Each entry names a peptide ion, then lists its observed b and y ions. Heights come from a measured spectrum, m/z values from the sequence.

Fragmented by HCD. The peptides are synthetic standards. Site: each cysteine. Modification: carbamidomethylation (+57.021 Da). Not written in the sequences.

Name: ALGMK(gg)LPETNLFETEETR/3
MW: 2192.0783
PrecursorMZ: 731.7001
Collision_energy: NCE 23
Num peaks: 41
175.119 3 y1
185.128 28 b2
242.150 13 b3
276.167 7 y2
373.190 6 b4
382.675 2 y6^2
405.209 7 y3
456.209 13 y7^2
477.758 1 b8^2
512.751 5 y8^2
528.281 3 b9^2
534.252 14 y4
569.772 3 y9^2
585.303 17 b10^2
615.328 16 b5
620.296 4 y10^2
635.299 42 y5
641.845 33 b11^2
715.379 9 b12^2
728.412 50 b6
733.344 51 y12^2
764.342 66 y6
779.900 7 b13^2
789.886 17 y13^2
825.465 1 b7
830.424 3 b14^2
910.955 20 y14^2
911.411 100 y7
954.508 8 b8
959.467 2 b16^2
976.475 6 y15^2
1004.986 57 y16^2
1024.495 12 y8
1055.555 5 b9
1138.537 6 y9
1169.598 10 b10
1239.585 3 y10
1282.682 6 b11
1429.751 1 b12
1465.681 9 y12
1578.765 1 y13

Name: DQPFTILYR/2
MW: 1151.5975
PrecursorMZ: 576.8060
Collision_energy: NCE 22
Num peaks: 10
175.119 1 y1
244.093 51 b2
338.182 3 y2
341.146 1 b3
451.266 6 y3
455.263 100 y7^2
564.350 4 y4
665.398 8 y5
812.466 4 y6
909.519 72 y7

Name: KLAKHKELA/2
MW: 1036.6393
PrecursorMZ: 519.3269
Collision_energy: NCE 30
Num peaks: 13
203.139 20 y2
242.186 12 b2
353.740 8 b6^2
418.261 16 b7^2
441.318 18 b4
455.279 10 y8^2
460.277 15 y4
474.803 100 b8^2
597.336 25 y5
706.472 9 b6
725.430 14 y6
796.468 33 y7
909.552 16 y8

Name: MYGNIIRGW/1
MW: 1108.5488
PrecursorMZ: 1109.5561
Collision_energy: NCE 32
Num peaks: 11
295.111 25 b2
352.133 14 b3
418.220 30 y3
466.175 100 b4
531.304 19 y4
579.260 79 b5
644.388 16 y5
692.344 21 b6
815.452 19 y7
848.445 96 b7
905.466 27 b8

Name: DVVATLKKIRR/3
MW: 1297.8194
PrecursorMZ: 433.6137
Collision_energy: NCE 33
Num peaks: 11
175.119 16 y1
215.103 16 b2
314.171 2 b3
350.751 3 y5^2
407.293 6 y6^2
444.304 2 y3
457.817 19 y7^2
493.335 66 y8^2
542.869 100 y9^2
572.399 3 y4
700.494 2 y5

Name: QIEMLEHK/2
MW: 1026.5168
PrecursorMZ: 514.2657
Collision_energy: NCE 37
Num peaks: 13
147.113 24 y1
242.150 8 b2
263.653 3 y4^2
284.172 100 y2
329.173 3 y5^2
371.193 4 b3
413.214 25 y3
441.213 11 b7^2
526.298 40 y4
657.339 35 y5
786.381 40 y6
881.419 4 b7
899.466 4 y7

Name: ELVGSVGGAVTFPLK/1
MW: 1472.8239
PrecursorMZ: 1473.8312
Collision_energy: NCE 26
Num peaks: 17
357.250 35 y3
504.318 33 y4
585.324 9 b6
605.366 100 y5
704.434 44 y6
770.404 42 b9
775.471 15 y7
832.493 21 y8
869.473 39 b10
889.514 67 y9
970.520 39 b11
988.583 26 y10
1075.615 11 y11
1117.589 69 b12
1132.636 34 y12
1231.704 10 y13
1344.789 20 y14

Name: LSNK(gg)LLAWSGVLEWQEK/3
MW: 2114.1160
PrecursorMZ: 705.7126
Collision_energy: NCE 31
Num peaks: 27
147.113 10 y1
201.123 13 b2
276.155 9 y2
392.240 3 b6^2
404.214 15 y3
416.714 5 y6^2
427.758 4 b7^2
520.798 4 b8^2
557.304 16 b4
564.314 8 b9^2
590.293 52 y4
592.825 4 b10^2
631.314 5 y10^2
670.388 24 b5
719.336 59 y5
783.472 20 b6
832.420 100 y6
854.509 53 b7
856.462 5 b14^2
931.488 19 y7
988.510 79 y8
1040.589 11 b8
1075.542 68 y9
1184.642 13 b10
1261.621 12 y10
1283.711 5 b11
1332.658 7 y11

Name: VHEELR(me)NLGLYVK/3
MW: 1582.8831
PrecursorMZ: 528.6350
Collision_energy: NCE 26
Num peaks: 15
147.113 10 y1
237.135 27 b2
246.181 3 y2
366.177 3 b3
495.220 3 b4
503.277 2 b8^2
531.788 7 b9^2
545.343 11 y9^2
588.330 20 b10^2
609.864 10 y10^2
669.862 22 b11^2
674.385 100 y11^2
719.396 4 b12^2
742.915 11 y12^2
1175.653 2 b10

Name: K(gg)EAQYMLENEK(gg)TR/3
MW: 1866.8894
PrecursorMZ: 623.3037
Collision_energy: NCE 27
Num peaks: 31
175.119 11 y1
276.167 19 y2
286.145 4 b4^2
324.177 4 y4^2
367.677 6 b5^2
372.188 10 b2
381.199 14 y5^2
433.197 15 b6^2
443.225 6 b3
445.720 8 y6^2
489.739 8 b7^2
502.262 27 y7^2
518.305 34 y3
554.261 8 b8^2
567.782 10 y8^2
571.283 31 b4
647.347 30 y4
649.314 4 y9^2
675.803 4 b10^2
734.347 99 b5
748.862 8 y11^2
761.390 100 y5
796.872 4 b11^2
847.396 6 b12^2
865.387 99 b6
890.433 97 y6
978.471 29 b7
1003.517 70 y7
1107.514 10 b8
1134.557 6 y8
1297.620 3 y9

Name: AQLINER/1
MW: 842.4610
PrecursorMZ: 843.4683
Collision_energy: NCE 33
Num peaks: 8
175.119 82 y1
200.103 76 b2
304.162 13 y2
313.187 100 b3
418.204 12 y3
426.271 19 b4
644.373 12 y5
669.357 13 b6